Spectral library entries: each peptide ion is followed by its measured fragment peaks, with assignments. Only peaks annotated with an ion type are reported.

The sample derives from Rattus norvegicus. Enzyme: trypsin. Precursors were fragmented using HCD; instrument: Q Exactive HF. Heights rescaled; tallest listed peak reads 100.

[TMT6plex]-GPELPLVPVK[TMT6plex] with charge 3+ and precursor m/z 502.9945
102.055 5 immonium E
169.134 18 internal VP-28
183.150 12 internal LP-28
197.128 5 internal VP
211.144 10 internal LP
230.171 25 whole tag
286.702 31 y3(2+)
376.276 85 y1
475.345 29 y2
513.287 23 b3
572.398 100 y3
598.374 6 a4
626.372 86 b4
671.466 5 y4
723.427 7 b5
808.513 12 a6
836.509 42 b6
935.576 7 b7
Conf.: 99%

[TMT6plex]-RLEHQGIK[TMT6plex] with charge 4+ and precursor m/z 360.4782
101.071 17 immonium Q
110.072 17 immonium H
112.087 15 immonium R-17
230.171 22 whole tag
255.824 5 b4(3+)
298.510 11 b5(3+)
314.703 21 b3(2+)
317.517 8 b6(3+)
356.221 9 p-17(4+)
356.472 6 p-17(4+) iso1
376.276 100 y1
383.232 44 b4(2+)
447.262 12 b5(2+)
467.259 10 b6-17(2+)
475.773 29 b6(2+)
489.361 12 y2
546.381 12 y3
Conf.: 98%

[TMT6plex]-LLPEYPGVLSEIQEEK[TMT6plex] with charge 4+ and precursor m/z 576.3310
101.071 16 immonium Q
102.055 21 immonium E
136.076 65 immonium Y
155.082 9 internal PG
230.171 26 whole tag
254.151 14 internal PGV
343.257 10 b1
367.235 8 internal PGVL
372.709 6 y4-18(2+)
376.276 100 y1
456.340 29 b2
487.312 9 y2-18
505.322 34 y2
583.311 13 internal PGVLSE
634.363 35 y3
682.434 52 b4
745.397 10 y4-17
762.424 16 y4
817.503 9 a5
845.498 32 b5
999.577 8 b7
Conf.: 99%

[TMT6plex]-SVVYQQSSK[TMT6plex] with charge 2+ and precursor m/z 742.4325
230.171 100 whole tag
317.203 33 b1
376.277 58 y1
388.278 17 a2
416.272 46 b2
463.312 12 y2
515.340 50 b3
550.345 23 y3
678.402 39 b4
733.919 21 p-17(2+)
806.460 42 b5
934.528 13 b6
969.522 40 y6
1068.586 25 y7
Conf.: 99%

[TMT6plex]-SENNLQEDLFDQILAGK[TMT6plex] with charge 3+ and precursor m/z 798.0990
101.072 10 immonium Q
120.081 26 immonium F
230.171 24 whole tag
242.150 7 internal LAG
373.136 14 internal QED
376.276 57 y1
391.161 15 internal FDQ
433.298 100 y2
504.335 82 y3
617.420 96 y4
674.330 23 b4
730.505 16 y5
787.416 39 b5
915.476 26 b6
973.591 7 y7
1044.517 15 b7
1159.548 41 b8
1272.633 25 b9
1419.694 6 b10
Conf.: 99%